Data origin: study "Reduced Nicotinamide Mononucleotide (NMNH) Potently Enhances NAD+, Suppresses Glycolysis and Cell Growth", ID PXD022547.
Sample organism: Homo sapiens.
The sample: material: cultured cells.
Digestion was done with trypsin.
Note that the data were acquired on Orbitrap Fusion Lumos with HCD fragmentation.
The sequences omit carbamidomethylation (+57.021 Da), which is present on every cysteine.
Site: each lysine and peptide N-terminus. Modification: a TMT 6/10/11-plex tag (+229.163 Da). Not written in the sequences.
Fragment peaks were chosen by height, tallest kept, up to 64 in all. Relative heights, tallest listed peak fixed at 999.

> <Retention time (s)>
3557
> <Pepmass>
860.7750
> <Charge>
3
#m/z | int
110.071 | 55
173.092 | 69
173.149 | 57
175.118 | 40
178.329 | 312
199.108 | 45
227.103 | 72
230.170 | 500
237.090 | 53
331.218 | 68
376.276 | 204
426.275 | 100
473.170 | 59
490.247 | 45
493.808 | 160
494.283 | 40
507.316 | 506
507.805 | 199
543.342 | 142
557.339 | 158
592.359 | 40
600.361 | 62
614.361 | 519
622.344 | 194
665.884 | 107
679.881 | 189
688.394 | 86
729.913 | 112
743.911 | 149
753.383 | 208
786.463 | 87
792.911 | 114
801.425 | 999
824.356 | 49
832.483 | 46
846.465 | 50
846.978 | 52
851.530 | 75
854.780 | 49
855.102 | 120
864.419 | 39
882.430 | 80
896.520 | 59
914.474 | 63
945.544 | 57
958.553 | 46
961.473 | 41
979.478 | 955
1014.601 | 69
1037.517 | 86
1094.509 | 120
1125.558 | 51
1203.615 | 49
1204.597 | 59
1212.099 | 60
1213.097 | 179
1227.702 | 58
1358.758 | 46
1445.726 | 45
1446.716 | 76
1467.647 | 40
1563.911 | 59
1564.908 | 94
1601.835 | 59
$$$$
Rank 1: TYKYVNMQDPEMDMK
Probability correct: 0.99
Modified residues: only the fixed ones
Chemical formula: C105[13C]12H185N22[15N]3O33S3
Calculated mass: 2579.3042 Da
Precursor mass error: -0.4 ppm
Explained intensity: 73%
Protein match: NADH dehydrogenase [ubiquinone] iron-sulfur protein 8, mitochondrial (NDUFS8, O00217)
Protein positions: 35-49
Species: Homo sapiens
Cleavage: one end was not made by the enzyme
Order taken from the database: none
Fragment annotation:
376.276	y1
507.316	y2
622.344	y3
753.383	y4
882.430	y5
979.478	y6
490.247	y6(2+)
1094.509	y7
1467.647	y10
1125.558	y14(2+)
331.218	b1
494.283	b2
851.530	b3
426.275	b3(2+)
1014.601	b4
507.805	b4(2+)
557.339	b5(2+)
1227.702	b6
614.361	b6(2+)
1358.758	b7
679.881	b7(2+)
743.911	b8(2+)
1601.835	b9
801.425	b9(2+)
914.474	b11(2+)
1037.517	b13(2+)
864.419	y5-H2O
961.473	y6-H2O
792.911	b9-NH3(2+)
854.780	precursor-H2O(3+)
855.102	precursor-NH3(3+)
199.108	PE-CO internal
227.103	PE internal
473.170	DPEM internal
230.170	whole tag